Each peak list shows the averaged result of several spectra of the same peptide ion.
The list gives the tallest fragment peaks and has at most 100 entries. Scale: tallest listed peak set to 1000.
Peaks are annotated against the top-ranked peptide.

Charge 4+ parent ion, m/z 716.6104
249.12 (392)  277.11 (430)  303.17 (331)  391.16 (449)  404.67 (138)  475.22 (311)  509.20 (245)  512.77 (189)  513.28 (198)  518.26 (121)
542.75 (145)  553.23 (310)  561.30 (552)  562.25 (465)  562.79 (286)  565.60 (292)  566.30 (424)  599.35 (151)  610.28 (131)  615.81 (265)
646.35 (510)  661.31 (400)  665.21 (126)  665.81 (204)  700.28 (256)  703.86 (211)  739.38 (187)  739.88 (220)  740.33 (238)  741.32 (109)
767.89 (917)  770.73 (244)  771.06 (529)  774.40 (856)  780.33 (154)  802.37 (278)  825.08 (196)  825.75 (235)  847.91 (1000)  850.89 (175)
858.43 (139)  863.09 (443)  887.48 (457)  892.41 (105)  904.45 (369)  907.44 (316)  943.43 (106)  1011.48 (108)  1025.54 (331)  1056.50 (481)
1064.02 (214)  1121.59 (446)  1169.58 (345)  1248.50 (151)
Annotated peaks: y2 303.17, y4 475.22, y5 562.25, y6 661.31, y7 774.40, y8 887.48, y9^2 512.77, y10 1121.59, y10^2 561.30, y12^2 646.35, y13^2 703.86, y14^2 739.38, y15^2 767.89, y16^2 847.91, y16^3 565.60, y17^2 904.45, y22^3 770.73, y23^3 825.08, y24^3 863.09, b2 277.11, b3 391.16, b8 943.43, b9 1056.50, b10 1169.58, a2 249.12, y9^2 isotope 513.28, y14^2 isotope 739.88, y22^3 isotope 771.06
Proposed sequence: FENYGKFGLLC(cam)GADGLPHLIVSGDQR, probability 0.99
Modified residues: carbamidomethylation on C11
Formula: C128H195N35O38S
Backbone bonds with an ion: 18 of 25
Order not shown by the fragments: F1-E2, G5-G8, G15-L16, G23-D24, Q25-R26

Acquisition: The sample is from Zea mays. Fragmented by CID.